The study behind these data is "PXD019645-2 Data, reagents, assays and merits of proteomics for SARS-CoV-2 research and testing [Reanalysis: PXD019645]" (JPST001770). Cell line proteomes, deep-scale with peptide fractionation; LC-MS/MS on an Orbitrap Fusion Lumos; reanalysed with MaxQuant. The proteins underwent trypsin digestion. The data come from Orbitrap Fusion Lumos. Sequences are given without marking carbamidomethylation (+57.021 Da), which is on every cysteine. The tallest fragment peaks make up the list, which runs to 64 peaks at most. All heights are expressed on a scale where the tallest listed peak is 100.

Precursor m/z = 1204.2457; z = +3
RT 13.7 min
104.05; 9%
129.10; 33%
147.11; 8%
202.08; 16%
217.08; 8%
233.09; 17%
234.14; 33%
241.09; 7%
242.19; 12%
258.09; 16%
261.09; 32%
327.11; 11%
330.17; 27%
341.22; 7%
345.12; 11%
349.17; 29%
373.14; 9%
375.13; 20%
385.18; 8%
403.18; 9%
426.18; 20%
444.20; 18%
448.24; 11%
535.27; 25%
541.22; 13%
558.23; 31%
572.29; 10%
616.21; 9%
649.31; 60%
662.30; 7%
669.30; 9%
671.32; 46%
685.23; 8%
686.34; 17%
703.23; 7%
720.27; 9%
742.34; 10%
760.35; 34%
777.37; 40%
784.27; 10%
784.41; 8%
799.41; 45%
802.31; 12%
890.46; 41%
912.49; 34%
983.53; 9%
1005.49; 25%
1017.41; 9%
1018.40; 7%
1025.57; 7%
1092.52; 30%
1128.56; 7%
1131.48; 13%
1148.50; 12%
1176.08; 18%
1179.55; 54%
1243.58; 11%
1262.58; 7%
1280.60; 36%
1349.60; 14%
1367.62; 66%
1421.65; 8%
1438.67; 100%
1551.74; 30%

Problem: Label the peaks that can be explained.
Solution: 147.11 y1; 234.14 y2; 349.17 y3; 448.24 y4; 535.27 y5; 649.31 y6; 777.37 y7; 890.46 y8; 1005.49 y9; 1092.52 y10; 1179.55 y11; 1280.60 y12; 1367.62 y13; 1438.67 y14; 1551.74 y15; 261.09 b2; 375.13 b3; 720.27 b7; 1148.50 b11; 129.10 y1-H2O; 760.35 y7-NH3; 1262.58 y12-H2O; 1349.60 y13-H2O; 1421.65 y14-NH3; 616.21 b6-NH3; 703.23 b7-NH3; 802.31 b8-NH3; 1131.48 b11-NH3; 1243.58 b12-H2O; 686.34 b13-H2O++; 233.09 a2; 202.08 internal NS; 217.08 internal SE; 242.19 internal IK; 327.11 internal PCS-H2O; 330.17 internal SEI; 341.22 internal NLI; 345.12 internal PCS; 403.18 internal SVSE; 558.23 internal PCSVN; 671.32 internal PCSVNL; 104.05 Imm-M

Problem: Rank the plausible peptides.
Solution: MENSGNSVSEIIKPCSVNLIASTSSDIQNSVDSK (0.99)

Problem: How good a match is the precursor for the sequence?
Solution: Since the calculated m/z is 1204.2452, the error works out to +0.4 ppm.